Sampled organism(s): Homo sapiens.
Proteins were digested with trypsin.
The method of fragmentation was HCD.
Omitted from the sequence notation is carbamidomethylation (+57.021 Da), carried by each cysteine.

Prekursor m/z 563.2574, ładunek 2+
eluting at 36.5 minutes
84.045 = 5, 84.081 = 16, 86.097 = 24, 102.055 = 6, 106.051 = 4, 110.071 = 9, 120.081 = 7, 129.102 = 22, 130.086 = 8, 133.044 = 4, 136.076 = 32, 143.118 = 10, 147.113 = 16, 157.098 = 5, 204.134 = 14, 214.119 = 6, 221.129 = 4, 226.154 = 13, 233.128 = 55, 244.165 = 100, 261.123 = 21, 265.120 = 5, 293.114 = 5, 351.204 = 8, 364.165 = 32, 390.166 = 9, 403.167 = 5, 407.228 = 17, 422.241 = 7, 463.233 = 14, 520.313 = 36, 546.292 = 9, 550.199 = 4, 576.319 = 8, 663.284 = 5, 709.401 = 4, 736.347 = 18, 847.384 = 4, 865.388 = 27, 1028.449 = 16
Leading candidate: PYECLVCGK
Match probability: 55%
Other contenders: PYQ(deam)CIVCGK (35%)
Fragment annotation under the best match: {"147.113": "y1 +K", "204.134": "y2 +G", "364.165": "y3 +C", "463.233": "y4 +V", "576.319": "y5 +L", "736.347": "y6 +C", "865.388": "y7 +E", "1028.449": "y8 +Y", "261.123": "b2 +PY", "390.166": "b3 +E", "550.199": "b4 +C", "663.284": "b5 +L", "129.102": "y1-H2O", "130.086": "y1-NH3", "847.384": "y7-H2O", "233.128": "a2", "265.120": "internal-YE-CO", "293.114": "internal-YE", "403.167": "internal-ECL", "84.045": "immonium E-H2O", "84.081": "immonium K-NH3", "86.097": "immonium L/I", "102.055": "immonium E", "133.044": "immonium C(cam)", "136.076": "immonium Y"}